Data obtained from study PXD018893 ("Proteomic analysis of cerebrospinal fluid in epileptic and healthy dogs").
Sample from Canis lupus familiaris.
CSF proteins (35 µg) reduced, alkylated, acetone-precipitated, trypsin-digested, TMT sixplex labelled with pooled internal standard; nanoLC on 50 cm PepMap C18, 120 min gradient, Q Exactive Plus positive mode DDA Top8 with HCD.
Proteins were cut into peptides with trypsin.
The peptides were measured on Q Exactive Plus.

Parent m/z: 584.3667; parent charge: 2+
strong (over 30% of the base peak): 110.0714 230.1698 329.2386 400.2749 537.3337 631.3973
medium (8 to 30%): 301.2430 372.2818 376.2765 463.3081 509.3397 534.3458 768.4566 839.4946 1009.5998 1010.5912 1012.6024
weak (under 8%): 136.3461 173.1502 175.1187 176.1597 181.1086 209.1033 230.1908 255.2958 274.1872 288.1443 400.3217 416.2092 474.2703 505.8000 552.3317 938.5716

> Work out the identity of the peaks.
376.2765 y1, 463.3081 y2, 534.3458 y3, 631.3973 y4, 768.4566 y5, 839.4946 y6, 329.2386 b1, 400.2749 b2, 537.3337 b3, 301.2430 a1, 372.2818 a2, 509.3397 a3, 181.1086 internal-AH-CO, 209.1033 internal-AH, 110.0714 imm H, 230.1698 whole tag

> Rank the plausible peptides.
[TMT6plex]-VAHPASK[TMT6plex], 99%